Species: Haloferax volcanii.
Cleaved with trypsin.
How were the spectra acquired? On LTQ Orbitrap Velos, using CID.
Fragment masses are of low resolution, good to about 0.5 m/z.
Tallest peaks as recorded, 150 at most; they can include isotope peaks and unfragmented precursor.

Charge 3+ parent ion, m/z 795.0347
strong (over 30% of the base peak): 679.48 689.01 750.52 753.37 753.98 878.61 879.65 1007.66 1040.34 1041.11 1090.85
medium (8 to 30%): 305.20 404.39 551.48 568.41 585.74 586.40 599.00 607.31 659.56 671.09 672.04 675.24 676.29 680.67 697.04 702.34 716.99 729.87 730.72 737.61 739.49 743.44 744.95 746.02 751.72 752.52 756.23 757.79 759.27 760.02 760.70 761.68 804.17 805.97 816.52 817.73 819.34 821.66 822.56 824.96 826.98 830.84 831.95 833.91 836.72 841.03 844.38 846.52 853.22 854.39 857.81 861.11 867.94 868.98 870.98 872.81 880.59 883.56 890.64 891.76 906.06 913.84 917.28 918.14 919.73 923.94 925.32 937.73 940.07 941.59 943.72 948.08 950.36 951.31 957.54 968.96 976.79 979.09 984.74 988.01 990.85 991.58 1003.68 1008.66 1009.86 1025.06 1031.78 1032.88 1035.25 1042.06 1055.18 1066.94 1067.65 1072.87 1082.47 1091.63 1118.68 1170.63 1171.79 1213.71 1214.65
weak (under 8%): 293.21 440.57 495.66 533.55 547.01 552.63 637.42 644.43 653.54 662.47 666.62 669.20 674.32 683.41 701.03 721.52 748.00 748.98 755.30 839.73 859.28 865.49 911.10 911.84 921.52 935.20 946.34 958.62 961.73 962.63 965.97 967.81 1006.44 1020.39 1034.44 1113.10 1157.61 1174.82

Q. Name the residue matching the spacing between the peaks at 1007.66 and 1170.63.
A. The difference is 162.97, which corresponds to tyrosine (Y), residue mass 163.06.

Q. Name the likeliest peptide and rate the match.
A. AM(+15.99)RENDFWFYEGAAQFVTGK
Conf.: 98%

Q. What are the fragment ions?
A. {"305.20": "y3", "404.39": "y4", "551.48": "y5", "659.56": "y12^2+", "662.47": "y6-NH3", "679.48": "y6", "689.01": "b10^2+", "750.52": "y7", "753.37": "b11^2+", "853.22": "b14^2+", "878.61": "y9", "879.65": "y9 iso1", "883.56": "y15^2+", "917.28": "b15^2+", "1007.66": "y10", "1008.66": "y10 iso1", "1040.34": "b17^2+", "1090.85": "b18^2+", "1170.63": "y11", "1171.79": "y11 iso1"}